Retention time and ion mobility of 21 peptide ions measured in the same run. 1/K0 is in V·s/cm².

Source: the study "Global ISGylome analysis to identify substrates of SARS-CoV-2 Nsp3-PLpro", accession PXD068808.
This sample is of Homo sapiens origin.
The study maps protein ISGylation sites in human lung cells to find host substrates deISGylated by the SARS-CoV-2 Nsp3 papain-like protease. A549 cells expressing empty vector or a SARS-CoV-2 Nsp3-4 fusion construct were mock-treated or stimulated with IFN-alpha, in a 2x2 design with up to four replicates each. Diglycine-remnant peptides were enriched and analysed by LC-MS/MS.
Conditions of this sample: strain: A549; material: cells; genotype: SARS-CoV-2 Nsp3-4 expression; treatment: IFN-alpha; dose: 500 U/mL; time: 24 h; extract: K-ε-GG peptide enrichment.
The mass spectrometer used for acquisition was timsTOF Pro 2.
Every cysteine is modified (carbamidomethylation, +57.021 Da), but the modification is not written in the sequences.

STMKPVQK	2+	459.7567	14.0	0.787
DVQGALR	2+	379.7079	19.1	0.716
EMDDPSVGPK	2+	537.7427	21.5	0.823
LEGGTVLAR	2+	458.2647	27.9	0.784
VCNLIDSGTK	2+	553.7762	25.1	0.844
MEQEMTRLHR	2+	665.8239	20.0	0.901
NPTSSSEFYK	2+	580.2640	23.3	0.859
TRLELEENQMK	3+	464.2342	25.0	0.742
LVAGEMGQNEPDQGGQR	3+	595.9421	23.4	0.811
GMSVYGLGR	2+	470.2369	30.9	0.814
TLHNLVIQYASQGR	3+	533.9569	33.0	0.776
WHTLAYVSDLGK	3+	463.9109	34.7	0.741
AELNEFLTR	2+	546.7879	35.0	0.839
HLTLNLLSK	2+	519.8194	33.5	0.850
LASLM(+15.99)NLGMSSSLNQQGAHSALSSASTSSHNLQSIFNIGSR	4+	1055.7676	43.2	1.107
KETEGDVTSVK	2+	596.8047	16.3	0.867
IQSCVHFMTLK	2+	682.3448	32.2	0.944
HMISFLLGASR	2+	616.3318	38.6	0.890
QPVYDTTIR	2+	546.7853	26.2	0.846
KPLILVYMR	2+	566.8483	36.4	0.895
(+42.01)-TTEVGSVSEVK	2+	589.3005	28.6	0.899